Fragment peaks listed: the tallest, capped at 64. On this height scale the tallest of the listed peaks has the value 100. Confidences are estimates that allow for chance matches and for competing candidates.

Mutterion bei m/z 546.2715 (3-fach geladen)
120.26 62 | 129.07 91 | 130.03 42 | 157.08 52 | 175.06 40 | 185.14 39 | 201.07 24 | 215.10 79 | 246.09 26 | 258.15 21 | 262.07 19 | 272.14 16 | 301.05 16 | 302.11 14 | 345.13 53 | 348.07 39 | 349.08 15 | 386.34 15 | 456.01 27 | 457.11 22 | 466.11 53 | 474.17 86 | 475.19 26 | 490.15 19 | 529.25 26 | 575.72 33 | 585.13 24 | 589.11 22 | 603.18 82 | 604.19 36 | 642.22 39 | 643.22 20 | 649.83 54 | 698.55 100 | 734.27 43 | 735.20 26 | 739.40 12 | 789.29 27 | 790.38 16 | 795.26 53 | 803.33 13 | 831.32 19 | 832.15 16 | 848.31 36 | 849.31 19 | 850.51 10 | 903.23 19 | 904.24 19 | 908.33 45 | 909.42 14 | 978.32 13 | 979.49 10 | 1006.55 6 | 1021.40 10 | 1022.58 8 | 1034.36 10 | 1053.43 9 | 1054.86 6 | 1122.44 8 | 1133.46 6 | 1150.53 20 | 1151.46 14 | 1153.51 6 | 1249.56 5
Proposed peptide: VKGDEIFNMEEGIR
ID confidence: confident
Monoisotopic mass: 1635.7927 Da; Mass error: +0.0 ppm; Share of listed intensity explained: 41%; Bond coverage: 9 of 13; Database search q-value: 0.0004; Neutral mass: 1635.793 Da; Stretches of unproven order: V1-D4, G12-I13
Peak assignments: 474.17 (y4) | 603.18 (y5) | 345.13 (y3) | 157.08 (y1-18) | 734.27 (y6) | 175.06 (y1) | 642.22 (b6) | 848.31 (y7) | 604.19 (y5 13C) | 789.29 (b7) | 735.20 (y6 13C) | 529.25 (b5) | 475.19 (y4 13C) | 201.07 (b4^2) | 585.13 (y5-18) | 643.22 (b6 13C) | 903.23 (b8) | 849.31 (y7 13C) | 831.32 (y7-17) | 790.38 (b7 13C) | 386.34 (b7-18^2) | 978.32 (y8-17) | 1034.36 (b9) | 979.49 (y8-17 13C)

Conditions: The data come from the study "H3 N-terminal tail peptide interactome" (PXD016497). The biological material was derived from Xenopus laevis. Sample conditions: material: egg extract; extract: biotinylated H3.3 N-terminal tail peptide pull-down, streptavidin beads. Protein digestion was performed with trypsin. For these measurements the instrument was Orbitrap Fusion and fragmentation was done by HCD. Fragment m/z values are accurate only to about 0.5.